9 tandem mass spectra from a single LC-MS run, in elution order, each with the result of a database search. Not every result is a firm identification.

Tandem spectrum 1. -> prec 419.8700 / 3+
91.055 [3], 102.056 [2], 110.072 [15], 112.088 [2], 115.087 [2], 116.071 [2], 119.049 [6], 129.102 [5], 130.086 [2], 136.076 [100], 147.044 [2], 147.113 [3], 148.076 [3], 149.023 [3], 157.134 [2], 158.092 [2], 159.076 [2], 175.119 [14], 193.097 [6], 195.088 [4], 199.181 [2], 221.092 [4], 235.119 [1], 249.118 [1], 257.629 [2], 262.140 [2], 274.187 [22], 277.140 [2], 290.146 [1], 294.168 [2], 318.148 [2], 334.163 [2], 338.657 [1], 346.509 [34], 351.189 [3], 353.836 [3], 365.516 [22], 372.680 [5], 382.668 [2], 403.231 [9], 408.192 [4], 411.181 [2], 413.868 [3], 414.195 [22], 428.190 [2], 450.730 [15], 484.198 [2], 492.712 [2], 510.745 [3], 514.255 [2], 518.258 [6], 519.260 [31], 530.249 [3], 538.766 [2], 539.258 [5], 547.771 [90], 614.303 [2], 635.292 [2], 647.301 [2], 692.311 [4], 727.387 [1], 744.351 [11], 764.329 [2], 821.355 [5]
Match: no reliable match

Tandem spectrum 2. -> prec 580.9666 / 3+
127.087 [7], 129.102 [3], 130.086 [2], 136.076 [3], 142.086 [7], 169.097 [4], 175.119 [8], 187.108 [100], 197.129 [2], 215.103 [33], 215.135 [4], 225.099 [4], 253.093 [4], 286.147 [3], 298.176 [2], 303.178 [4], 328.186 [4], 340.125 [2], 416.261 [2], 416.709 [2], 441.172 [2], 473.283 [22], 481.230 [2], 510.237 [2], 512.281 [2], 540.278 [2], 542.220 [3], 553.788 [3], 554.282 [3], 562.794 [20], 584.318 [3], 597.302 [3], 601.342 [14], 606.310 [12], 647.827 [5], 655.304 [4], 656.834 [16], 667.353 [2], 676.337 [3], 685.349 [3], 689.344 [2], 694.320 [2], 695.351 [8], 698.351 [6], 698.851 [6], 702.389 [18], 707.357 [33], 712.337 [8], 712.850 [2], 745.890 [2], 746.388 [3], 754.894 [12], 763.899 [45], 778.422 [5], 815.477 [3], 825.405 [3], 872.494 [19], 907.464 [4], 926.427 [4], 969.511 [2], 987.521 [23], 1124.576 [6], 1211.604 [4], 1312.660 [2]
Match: RFDYIHEGAQIYAR selected as M+2
ID confidence: 0.35
Other possibilities: another sequence or form (prob. 0.65)
Fragment assignments: immonium Y 136.076, y1 175.119, b6 2+ 416.709, b7 2+ 481.230, a5 667.353, b5 695.351, y7 778.422, y8 907.464

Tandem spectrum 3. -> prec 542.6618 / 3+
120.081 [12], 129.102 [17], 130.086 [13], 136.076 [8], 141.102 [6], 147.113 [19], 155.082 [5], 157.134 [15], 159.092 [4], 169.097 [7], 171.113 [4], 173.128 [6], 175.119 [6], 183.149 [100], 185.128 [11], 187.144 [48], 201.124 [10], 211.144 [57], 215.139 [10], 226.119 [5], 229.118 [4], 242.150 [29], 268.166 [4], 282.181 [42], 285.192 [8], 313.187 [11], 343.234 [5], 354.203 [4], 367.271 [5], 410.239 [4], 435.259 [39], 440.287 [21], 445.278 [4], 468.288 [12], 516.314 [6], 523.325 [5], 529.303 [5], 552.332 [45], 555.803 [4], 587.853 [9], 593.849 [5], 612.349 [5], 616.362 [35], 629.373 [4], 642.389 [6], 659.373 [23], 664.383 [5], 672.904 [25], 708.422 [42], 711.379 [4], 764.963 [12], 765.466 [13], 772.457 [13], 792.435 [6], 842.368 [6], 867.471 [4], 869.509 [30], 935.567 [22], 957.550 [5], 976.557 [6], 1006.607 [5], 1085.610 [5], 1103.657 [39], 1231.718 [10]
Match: PLAIGAPAPLREPPVK
ID confidence: 0.99
Molecular formula: C76H128N20O19; Monoisotopic mass: 1624.9665 Da; Precursor error: -1.8 ppm; Bond coverage: 11 of 15; Residues the ladder does not order: P9-E12, P14-V15
Fragment assignments: y1-H2O 129.102, y1-NH3 130.086, int AP-CO 141.102, y1 147.113, int LA-CO 157.134, int AP 169.097, int IG 171.113, a2 183.149, int LA 185.128, b2 211.144, int GAP 226.119, int AIG 242.150, b3 282.181, int AIGA 313.187, y3 343.234, y4 440.287, y8 2+ 468.288, b6 523.325, y10 2+ 552.332, y11 2+ 587.853, b12 2+ 593.849, y12 2+ 616.362, int PAPLRE 664.383, y13 2+ 672.904, y14 2+ 708.422, y15 2+ 764.963, y15 2+ iso1 765.466, y8 935.567, y9 1006.607, y10 1103.657, y12 1231.718

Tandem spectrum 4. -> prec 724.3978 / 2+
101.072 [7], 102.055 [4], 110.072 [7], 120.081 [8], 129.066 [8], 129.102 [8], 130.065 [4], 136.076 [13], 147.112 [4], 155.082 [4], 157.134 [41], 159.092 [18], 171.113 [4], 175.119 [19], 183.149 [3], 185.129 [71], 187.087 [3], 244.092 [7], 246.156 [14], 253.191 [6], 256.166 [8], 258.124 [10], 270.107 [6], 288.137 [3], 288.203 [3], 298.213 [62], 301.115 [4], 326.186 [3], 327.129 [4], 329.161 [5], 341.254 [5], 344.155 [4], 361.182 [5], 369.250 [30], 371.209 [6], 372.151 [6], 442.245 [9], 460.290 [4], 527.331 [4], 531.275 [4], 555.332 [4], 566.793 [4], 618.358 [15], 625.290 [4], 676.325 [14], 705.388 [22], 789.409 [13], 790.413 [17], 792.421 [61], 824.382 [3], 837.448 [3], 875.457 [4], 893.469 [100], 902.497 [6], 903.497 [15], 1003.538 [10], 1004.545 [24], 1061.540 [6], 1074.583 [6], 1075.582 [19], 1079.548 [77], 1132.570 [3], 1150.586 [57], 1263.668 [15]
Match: unknown

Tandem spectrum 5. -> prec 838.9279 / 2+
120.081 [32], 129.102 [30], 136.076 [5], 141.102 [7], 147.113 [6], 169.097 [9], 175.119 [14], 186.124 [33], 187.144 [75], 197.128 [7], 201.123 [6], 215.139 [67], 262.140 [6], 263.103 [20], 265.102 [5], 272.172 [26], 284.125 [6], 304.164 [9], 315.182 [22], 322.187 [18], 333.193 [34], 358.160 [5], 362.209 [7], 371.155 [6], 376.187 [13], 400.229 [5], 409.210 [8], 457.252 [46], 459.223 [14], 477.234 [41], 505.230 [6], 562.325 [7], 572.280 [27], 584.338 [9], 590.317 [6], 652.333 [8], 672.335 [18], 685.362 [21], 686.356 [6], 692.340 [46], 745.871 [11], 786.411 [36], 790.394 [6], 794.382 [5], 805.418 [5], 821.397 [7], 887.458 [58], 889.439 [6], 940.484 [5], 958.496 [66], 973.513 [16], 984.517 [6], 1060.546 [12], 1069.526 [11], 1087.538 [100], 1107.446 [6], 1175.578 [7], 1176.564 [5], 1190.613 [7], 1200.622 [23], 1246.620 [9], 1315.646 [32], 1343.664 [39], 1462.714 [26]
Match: GKFPADSPALPWFDK selected as M+1
ID confidence: 0.99
Molecular formula: C81H114N18O21; Monoisotopic mass: 1674.8406 Da; Bond coverage: 11 of 14; Residues the ladder does not order: G1-K2, P8-A9, P11-W12
Fragment assignments: immonium F 120.081, y1-H2O 129.102, y1 147.113, b2-NH3 169.097, b2 186.124, y2 262.140, int PAD 284.125, b3-H2O 315.182, b3 333.193, int PADS 371.155, y3 409.210, y12 2+ 672.335, y5 692.340, y13 2+ 745.871, y6 805.418, y8 973.513, b10 984.517, y9 1060.546, y10 1175.578, y11 1246.620, y12 1343.664

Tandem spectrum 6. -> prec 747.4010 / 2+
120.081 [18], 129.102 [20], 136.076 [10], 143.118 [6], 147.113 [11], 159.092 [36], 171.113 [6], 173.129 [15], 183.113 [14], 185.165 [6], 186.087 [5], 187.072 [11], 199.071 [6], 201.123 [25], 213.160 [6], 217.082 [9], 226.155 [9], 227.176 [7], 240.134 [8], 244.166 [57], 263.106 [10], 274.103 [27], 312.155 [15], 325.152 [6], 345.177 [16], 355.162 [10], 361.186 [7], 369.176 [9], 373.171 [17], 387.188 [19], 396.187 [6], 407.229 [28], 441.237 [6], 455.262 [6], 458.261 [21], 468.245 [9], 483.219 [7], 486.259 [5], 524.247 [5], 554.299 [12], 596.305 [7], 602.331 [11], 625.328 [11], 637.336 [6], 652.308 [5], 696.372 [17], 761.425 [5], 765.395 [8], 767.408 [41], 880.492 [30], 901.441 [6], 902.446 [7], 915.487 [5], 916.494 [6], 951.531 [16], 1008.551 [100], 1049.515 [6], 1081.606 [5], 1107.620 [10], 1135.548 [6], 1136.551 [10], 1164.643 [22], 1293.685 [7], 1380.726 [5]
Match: LSEGVGAIAAAFYPK
ID confidence: 0.99
Molecular formula: C70H108N16O20; Monoisotopic mass: 1492.7926 Da; Precursor error: -3.4 ppm; Bond coverage: 13 of 14; Residues the ladder does not order: none
Fragment assignments: immonium F 120.081, y1-H2O 129.102, immonium Y 136.076, y1 147.113, a2 173.129, b2-H2O 183.113, int EG 187.072, int SE-H2O 199.071, b2 201.123, int SE 217.082, y2-H2O 226.155, y2 244.166, int SEG 274.103, b3-H2O 312.155, int AAAF 361.186, b4-H2O 369.176, int SEGV 373.171, b4 387.188, y3 407.229, a5 458.261, b5-H2O 468.245, b5 486.259, y4 554.299, b7-H2O 596.305, y6 696.372, y7 767.408, y8 880.492, y9 951.531, y10 1008.551, y11 1107.620, y12 1164.643, y13 1293.685, y14 1380.726

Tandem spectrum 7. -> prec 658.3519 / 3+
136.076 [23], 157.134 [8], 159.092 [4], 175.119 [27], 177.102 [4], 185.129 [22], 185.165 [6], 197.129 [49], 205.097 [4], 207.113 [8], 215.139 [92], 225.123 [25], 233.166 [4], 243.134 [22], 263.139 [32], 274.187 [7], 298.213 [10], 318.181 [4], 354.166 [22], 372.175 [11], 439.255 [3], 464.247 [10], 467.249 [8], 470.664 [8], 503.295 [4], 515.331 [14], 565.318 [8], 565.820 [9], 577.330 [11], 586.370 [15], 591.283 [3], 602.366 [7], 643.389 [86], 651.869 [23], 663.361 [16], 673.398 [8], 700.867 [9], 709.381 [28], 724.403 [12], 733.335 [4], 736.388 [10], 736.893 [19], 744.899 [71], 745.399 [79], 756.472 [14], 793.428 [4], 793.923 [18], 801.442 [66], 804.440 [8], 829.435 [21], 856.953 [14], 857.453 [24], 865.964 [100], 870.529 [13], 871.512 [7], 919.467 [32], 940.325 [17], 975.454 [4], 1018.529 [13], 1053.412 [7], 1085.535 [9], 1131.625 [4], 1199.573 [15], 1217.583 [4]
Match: no peptide assigned

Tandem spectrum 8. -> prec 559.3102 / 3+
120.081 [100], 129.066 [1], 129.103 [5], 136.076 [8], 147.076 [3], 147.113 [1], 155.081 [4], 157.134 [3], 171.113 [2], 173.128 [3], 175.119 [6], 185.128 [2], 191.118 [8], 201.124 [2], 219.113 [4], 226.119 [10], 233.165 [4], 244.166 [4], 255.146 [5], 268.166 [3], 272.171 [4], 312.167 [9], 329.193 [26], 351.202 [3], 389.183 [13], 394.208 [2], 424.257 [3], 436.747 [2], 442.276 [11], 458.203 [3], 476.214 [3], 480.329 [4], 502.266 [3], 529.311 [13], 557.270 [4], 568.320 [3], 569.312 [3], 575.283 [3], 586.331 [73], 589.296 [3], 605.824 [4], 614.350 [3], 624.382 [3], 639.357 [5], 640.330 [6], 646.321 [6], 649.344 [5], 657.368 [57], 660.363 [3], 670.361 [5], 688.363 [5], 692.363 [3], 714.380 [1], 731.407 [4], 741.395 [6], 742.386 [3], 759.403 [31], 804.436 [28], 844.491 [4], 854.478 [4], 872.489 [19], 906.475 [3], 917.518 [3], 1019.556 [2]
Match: not identified

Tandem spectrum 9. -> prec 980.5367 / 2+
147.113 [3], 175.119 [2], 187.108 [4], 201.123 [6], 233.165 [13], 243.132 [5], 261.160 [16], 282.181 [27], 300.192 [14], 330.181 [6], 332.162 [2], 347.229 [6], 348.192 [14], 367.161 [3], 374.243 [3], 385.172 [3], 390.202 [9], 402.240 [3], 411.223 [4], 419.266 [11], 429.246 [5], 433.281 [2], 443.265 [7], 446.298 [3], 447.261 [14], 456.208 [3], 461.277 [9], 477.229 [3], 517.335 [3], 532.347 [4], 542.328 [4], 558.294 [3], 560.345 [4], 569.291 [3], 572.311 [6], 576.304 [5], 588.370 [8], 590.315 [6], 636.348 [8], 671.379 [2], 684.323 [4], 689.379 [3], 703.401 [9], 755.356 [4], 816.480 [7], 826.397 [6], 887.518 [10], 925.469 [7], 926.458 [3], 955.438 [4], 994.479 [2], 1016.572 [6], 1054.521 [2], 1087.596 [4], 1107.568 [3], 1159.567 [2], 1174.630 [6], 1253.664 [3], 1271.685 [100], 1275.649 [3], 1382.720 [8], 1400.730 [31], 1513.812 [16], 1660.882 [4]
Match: unassigned

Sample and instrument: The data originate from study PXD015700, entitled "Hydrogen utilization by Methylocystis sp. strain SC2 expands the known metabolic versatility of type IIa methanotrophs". Sample origin: Methylocystis hydrogenophila. Recorded for this sample: strain: SC2; material: cells. Peptides were produced with trypsin as the protease. Run on Q Exactive.